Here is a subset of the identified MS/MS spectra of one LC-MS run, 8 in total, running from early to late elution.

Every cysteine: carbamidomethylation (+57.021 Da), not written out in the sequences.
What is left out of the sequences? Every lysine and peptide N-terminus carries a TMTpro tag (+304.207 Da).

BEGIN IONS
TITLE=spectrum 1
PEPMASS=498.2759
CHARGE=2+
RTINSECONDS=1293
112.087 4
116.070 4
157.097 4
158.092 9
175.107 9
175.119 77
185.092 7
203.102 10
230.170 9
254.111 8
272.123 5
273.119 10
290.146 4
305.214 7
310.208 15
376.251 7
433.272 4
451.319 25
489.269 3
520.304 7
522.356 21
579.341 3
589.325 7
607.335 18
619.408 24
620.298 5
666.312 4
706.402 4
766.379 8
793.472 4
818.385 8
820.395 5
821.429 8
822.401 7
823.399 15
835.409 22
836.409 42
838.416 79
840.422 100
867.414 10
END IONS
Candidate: AGSSVDR
Assignment confidence: 99%
Other candidates: none
Modified residues: only the fixed ones
Formula: C34[13C]7H71N11[15N]2O15
Measured neutral mass: 994.537 Da
Annotation:
175.119: y1
607.335: b4
273.119: y2-NH3
158.092: y1-NH3
821.429: b6
305.214: intact tag
520.304: b3
376.251: b1
589.325: b4-H2O
620.298: y6
112.087: immonium R-NH3
706.402: b5
433.272: b2
290.146: y2
579.341: a4
489.269: p-H2O^2

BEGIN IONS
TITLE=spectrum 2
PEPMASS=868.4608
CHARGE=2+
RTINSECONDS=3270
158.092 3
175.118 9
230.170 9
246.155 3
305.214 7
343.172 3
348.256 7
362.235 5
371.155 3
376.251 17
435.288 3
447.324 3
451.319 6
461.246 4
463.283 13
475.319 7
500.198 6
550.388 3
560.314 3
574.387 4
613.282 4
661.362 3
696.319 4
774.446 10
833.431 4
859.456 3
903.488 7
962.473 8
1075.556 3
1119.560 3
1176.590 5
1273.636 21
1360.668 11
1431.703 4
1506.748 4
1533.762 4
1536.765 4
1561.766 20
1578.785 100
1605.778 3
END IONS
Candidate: ASPGSEELTVTNAR
Assignment confidence: 99%
Other candidates: none
Modified residues: only the fixed ones
Formula: C66[13C]7H123N19[15N]2O27
Measured neutral mass: 1734.907 Da
Annotation:
1273.636: y12
376.251: b1
463.283: b2
1360.668: y13
774.446: y7
175.118: y1
962.473: b7
348.256: a1
903.488: y8
305.214: intact tag
500.198: int. PGSEE
833.431: b6
461.246: y4
613.282: int. PGSEEL
435.288: a2
343.172: y3-NH3
661.362: y6
246.155: y2
371.155: int. PGSE
1075.556: b8
158.092: y1-NH3
560.314: y5
1119.560: y10
859.456: p-H2O^2

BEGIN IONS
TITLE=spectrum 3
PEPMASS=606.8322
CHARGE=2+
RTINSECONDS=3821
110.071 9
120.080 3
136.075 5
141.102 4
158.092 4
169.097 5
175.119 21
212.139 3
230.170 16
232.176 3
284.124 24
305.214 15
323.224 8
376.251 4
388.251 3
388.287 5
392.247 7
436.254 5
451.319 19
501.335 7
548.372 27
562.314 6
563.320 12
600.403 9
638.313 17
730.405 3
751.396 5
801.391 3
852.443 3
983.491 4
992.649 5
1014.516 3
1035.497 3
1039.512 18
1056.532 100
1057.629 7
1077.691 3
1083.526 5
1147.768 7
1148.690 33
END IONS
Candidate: MSDLTSVR
Assignment confidence: 90%
Other candidates: none
Modified residues: only the fixed ones
Formula: C44[13C]7H90N12[15N]2O17S
Measured neutral mass: 1211.650 Da
Annotation:
175.119: y1
638.313: b3
305.214: intact tag
436.254: b1
751.396: b4
158.092: y1-NH3
852.443: b5

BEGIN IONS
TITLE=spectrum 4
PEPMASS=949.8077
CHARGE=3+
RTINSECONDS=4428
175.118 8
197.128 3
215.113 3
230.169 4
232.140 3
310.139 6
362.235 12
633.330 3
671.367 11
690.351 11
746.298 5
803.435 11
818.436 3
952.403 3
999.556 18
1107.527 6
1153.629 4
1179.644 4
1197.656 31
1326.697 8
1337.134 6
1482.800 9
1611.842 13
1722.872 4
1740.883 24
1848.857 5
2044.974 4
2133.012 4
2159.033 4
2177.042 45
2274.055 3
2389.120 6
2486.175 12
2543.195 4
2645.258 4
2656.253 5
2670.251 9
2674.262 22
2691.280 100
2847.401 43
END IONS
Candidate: GPPDFSSDEEREPTPVLGSGASVGR
Assignment confidence: 99%
Other candidates: none
Modified residues: only the fixed ones
Formula: C115[13C]7H192N32[15N]2O44
Measured neutral mass: 2846.401 Da
Annotation:
2177.042: y21
2847.401: p
1197.656: y13
1740.883: y17
999.556: y11
1611.842: y16
2486.175: y24
362.235: b1
671.367: b4
803.435: y9
690.351: y8
1482.800: y15
1326.697: y14
175.118: y1
310.139: int. PPD
1107.527: b8
2389.120: y23
1848.857: b14
2656.253: b24-NH3
1722.872: y17-H2O
2044.974: b16
1179.644: y13-H2O
2159.033: y21-H2O
633.330: y7
215.113: y2-NH3
2274.055: y22-H2O
232.140: y2
197.128: int. PV
818.436: b5

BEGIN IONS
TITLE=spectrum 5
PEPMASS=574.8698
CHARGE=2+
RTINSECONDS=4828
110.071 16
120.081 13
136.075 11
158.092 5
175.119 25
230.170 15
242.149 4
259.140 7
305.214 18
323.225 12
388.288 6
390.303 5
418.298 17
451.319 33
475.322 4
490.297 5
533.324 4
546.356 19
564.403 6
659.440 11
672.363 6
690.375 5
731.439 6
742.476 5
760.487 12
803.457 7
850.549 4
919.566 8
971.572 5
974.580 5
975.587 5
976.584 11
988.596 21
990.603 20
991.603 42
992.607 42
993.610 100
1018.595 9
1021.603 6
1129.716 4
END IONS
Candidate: LQITLTR
Assignment confidence: 99%
Other candidates: none
Modified residues: only the fixed ones
Formula: C45[13C]7H94N12[15N]2O14
Measured neutral mass: 1147.725 Da
Annotation:
175.119: y1
546.356: b2
305.214: intact tag
418.298: b1
760.487: b4
659.440: b3
259.140: y2-NH3
731.439: y6
158.092: y1-NH3
742.476: b4-H2O
390.303: a1
490.297: y4

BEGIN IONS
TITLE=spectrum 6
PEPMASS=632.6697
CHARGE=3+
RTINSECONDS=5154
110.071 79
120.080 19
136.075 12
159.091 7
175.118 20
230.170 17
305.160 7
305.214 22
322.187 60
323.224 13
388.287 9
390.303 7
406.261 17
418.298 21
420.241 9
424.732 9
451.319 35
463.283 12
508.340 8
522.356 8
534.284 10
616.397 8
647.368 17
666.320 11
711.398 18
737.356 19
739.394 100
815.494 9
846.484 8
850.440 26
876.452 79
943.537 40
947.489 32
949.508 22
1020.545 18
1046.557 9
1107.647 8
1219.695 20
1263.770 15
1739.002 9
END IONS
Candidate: GTFEHAVLAAGTDFR
Assignment confidence: 98%
Other candidates: none
Modified residues: only the fixed ones
Formula: C79[13C]7H131N21[15N]2O25
Measured neutral mass: 1894.987 Da
Annotation:
739.394: b4
110.071: immonium H
876.452: b5
322.187: y2
947.489: b6
850.440: y8
949.508: y9
305.214: intact tag
175.118: y1
737.356: y7
120.080: immonium F
1020.545: y10
711.398: a4
463.283: b2
666.320: y6
1046.557: b7
305.160: y2-NH3

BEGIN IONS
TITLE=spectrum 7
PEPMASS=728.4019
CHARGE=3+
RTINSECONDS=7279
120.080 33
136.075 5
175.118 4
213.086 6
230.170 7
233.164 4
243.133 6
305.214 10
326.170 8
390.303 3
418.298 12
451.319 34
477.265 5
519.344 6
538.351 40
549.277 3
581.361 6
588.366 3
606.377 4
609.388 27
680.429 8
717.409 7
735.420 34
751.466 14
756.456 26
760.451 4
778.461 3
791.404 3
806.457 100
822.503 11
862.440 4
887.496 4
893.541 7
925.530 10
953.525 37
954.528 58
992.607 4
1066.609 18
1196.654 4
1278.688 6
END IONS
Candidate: LTSEAFIETMFASK
Assignment confidence: 99%
Other candidates: none
Modified residues: only the fixed ones
Formula: C87[13C]14H161N17[15N]4O29S
Measured neutral mass: 2182.184 Da
Annotation:
806.457: b5
538.351: y2
953.525: b6
451.319: y1
735.420: b4
120.080: immonium F
609.388: y3
756.456: y4
1066.609: b7
418.298: b1
925.530: a6
305.214: intact tag
717.409: b4-H2O
519.344: b2
1278.688: b9-H2O
243.133: int. IE
887.496: y5
606.377: b3
778.461: a5
588.366: b3-H2O
390.303: a1

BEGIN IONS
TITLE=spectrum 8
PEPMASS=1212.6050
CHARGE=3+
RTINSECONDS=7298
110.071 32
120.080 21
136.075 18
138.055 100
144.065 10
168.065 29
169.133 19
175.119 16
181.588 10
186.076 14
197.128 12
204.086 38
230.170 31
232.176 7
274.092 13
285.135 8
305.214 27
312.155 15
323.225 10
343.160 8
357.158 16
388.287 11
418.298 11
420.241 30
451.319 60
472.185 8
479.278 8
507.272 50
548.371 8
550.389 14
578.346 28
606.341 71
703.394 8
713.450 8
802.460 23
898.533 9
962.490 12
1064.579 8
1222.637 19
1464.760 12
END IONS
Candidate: DSVPVCPVDASGCFTEEVTHFVGQYVK
Assignment confidence: 90%
Other candidates: none
Modified residues: only the fixed ones
Formula: C149[13C]14H249N35[15N]4O50S2
Measured neutral mass: 3634.793 Da
Annotation:
606.341: b3
451.319: y1
507.272: b2
110.071: immonium H
420.241: b1
578.346: a3
305.214: intact tag
802.460: b5
120.080: immonium F
169.133: int. VP-CO
136.075: immonium Y
357.158: int. PVC
312.155: int. PVD
550.389: y2
962.490: b6
197.128: int. VP
898.533: y5
472.185: int. CPVD
703.394: b4
713.450: y3
285.135: int. HF
479.278: a2

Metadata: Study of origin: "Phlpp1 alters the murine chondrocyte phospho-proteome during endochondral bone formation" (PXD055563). The sample was prepared from Mus musculus. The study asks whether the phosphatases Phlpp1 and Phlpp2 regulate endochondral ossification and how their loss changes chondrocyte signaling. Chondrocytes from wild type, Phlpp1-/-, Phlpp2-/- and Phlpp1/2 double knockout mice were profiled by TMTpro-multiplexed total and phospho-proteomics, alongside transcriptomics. Sample conditions: material: chondrocytes; extract: total protein (unenriched); fraction: 03. The digesting enzyme was trypsin. Measurements were performed with Orbitrap Fusion Lumos as the instrument.